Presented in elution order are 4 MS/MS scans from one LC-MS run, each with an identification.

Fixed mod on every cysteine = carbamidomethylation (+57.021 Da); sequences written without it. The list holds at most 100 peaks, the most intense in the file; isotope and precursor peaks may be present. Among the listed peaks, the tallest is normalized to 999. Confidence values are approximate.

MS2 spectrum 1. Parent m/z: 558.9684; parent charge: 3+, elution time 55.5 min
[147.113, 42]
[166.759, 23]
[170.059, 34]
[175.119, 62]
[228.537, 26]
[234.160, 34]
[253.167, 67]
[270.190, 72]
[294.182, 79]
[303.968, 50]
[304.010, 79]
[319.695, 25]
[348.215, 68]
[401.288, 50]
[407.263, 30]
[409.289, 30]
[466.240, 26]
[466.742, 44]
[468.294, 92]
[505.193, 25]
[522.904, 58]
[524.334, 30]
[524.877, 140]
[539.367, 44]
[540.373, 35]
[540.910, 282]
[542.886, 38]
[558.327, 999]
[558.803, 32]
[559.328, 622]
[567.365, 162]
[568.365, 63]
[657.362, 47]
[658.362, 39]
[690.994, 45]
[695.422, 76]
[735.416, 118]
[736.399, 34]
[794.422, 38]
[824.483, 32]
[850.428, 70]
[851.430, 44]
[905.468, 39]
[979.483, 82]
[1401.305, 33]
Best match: IRPTVQEDGGDVIFK at M+1 (0.99)
Organism: Danio rerio; Measured neutral mass: 1673.883 Da (M+1 peak)
Assignments: 147.113 y1; 294.182 y2; 407.263 y3; 735.416 y7; 850.428 y8; 979.483 y9; 270.190 b2; 468.294 b4; 567.365 b5; 695.422 b6; 348.215 b6^2; 253.167 b2-17; 175.119 b3-18^2; 539.367 a5; 540.373 a5 isotope; 568.365 b5 isotope; 851.430 y8 isotope

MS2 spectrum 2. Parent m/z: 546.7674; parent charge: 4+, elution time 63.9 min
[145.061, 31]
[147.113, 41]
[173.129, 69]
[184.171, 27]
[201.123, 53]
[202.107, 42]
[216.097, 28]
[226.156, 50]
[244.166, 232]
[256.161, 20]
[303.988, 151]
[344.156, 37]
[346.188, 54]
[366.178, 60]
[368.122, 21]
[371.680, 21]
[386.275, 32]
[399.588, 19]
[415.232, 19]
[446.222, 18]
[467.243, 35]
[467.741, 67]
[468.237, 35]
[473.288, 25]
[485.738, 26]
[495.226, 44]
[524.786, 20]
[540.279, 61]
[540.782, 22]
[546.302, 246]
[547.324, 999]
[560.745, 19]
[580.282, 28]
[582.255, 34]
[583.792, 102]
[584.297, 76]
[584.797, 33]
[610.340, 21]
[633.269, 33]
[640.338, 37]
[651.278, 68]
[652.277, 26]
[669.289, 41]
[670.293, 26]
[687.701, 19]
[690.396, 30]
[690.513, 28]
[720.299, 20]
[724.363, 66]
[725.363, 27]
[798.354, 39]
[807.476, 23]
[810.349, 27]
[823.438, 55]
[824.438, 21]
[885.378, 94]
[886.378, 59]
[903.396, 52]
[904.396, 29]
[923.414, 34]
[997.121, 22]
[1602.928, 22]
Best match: DLHESSFSLSGAQVDDHIPK at M+2 (0.99)
Organism: Danio rerio; Measured neutral mass: 2183.040 Da (M+2 peak)
Assignments: 147.113 y1; 244.166 y2; 724.363 y6; 823.438 y7; 540.279 y10^2; 583.792 y11^2; 640.338 y12^2; 366.178 b3; 495.226 b4; 582.255 b5; 669.289 b6; 903.396 b8; 226.156 y2-18; 467.243 y8-18^2; 467.741 y8-17^2; 651.278 b6-18; 798.354 b7-18; 885.378 b8-18; 201.123 a2; 145.061 SG internal; 216.097 SGA internal; 344.156 SGAQ internal; 368.122 DDH internal; 540.782 y10^2 isotope; 584.297 y11^2 isotope; 584.797 y11^2 2nd isotope; 652.277 b6-18 isotope; 670.293 b6 isotope; 725.363 y6 isotope; 824.438 y7 isotope; 886.378 b8-18 isotope; 904.396 b8 isotope

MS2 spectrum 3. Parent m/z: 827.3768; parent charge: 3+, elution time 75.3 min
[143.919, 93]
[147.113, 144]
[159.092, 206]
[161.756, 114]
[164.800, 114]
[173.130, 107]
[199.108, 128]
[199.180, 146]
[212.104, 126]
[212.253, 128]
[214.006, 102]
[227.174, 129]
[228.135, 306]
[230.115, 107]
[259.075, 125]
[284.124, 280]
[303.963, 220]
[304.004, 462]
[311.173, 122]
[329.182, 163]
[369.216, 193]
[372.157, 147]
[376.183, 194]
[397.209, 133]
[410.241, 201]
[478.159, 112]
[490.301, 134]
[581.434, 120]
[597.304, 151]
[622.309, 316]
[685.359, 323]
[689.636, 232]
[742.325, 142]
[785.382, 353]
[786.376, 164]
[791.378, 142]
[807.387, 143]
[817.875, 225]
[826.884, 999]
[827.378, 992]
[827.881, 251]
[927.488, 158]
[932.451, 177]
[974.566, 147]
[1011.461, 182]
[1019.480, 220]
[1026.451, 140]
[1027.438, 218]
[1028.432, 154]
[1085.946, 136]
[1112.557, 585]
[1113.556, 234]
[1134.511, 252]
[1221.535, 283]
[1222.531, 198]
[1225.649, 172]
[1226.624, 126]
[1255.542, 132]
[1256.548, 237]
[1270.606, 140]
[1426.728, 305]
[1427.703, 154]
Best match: EM[+15.9949]ILHPYETQSDSFYFVDNK at M+1 (0.90)
Measured neutral mass: 2479.109 Da (M+1 peak)
Assignments: 147.113 y1; 376.183 y3; 785.382 y6; 932.451 y7; 1019.480 y8; 1134.511 y9; 1221.535 y10; 259.075 b2-18; 372.157 b3-18; 1011.461 b8-18; 1222.531 y10 isotope

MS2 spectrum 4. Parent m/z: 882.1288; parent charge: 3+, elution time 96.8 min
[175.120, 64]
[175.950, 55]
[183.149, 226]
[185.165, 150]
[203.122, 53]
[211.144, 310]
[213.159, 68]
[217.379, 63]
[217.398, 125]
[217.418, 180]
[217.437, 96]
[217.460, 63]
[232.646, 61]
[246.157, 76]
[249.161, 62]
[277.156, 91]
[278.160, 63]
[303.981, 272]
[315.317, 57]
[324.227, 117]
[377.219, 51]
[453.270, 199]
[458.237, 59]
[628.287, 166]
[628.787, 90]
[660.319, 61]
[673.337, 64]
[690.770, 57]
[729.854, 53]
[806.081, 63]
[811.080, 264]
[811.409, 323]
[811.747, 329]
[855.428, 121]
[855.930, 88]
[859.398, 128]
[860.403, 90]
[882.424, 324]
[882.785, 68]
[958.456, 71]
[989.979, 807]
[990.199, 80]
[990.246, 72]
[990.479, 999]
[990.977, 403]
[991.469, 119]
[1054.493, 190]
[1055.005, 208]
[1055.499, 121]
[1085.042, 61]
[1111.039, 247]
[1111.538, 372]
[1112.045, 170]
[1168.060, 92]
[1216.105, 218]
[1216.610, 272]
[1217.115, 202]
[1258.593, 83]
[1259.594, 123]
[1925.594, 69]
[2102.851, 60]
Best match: LVPLLEPGDIIIDGGNSEYRDTTR at M+1 (0.90)
Organism: Danio rerio; Measured neutral mass: 2643.365 Da (M+1 peak)
Assignments: 175.120 y1; 377.219 y3; 628.287 y11^2; 855.428 y15^2; 989.979 y18^2; 1054.493 y19^2; 1111.039 y20^2; 1216.105 y22^2; 811.080 y22^3; 213.159 b2; 185.165 a2; 324.227 PLL internal; 453.270 PLLE internal; 628.787 y11^2 isotope; 811.409 y22^3 isotope; 811.747 y22^3 2nd isotope; 855.930 y15^2 isotope; 990.479 y18^2 isotope; 990.977 y18^2 2nd isotope; 1111.538 y20^2 isotope; 1112.045 y20^2 2nd isotope; 1216.610 y22^2 isotope; 1217.115 y22^2 2nd isotope

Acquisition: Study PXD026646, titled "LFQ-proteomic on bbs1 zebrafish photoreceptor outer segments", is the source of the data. Derived from Danio rerio. Study of the role of Bbs1/BBSome in zebrafish photoreceptor outer segment protein composition. Outer segments were mechanically isolated and sucrose-gradient enriched from adult (5 month) zygotic bbs1 mutants and wild-type sibling controls (4 pooled samples each) and analysed by label-free quantitative proteomics. Protease used: trypsin. Acquisition: HCD on Q Exactive HF.